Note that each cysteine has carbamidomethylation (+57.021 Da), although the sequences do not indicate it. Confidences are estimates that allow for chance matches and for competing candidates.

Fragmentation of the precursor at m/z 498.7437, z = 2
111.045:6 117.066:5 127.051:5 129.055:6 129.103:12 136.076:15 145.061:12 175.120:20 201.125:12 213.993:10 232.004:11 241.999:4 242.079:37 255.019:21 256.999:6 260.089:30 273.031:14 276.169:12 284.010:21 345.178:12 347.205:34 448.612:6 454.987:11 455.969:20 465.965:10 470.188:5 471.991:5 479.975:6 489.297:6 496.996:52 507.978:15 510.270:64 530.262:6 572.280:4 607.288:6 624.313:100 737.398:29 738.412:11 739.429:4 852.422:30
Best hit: GSDLNYATR
ID confidence: 99%
Formula: C41H65N13O16
Explained intensity: 58%
Organism: Homo sapiens
Observed mass: 995.473 Da
Fragment assignments: {"175.12": "y1", "276.17": "y2", "347.21": "y3", "510.27": "y4", "624.31": "y5", "737.40": "y6", "852.42": "y7", "145.06": "b2", "260.09": "b3", "607.29": "y5-17", "127.05": "b2-18", "242.08": "b3-18", "470.19": "b5-17", "117.07": "a2", "136.08": "Imm-Y"}

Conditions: Organism(s): Homo sapiens. Fragment ions were generated by HCD.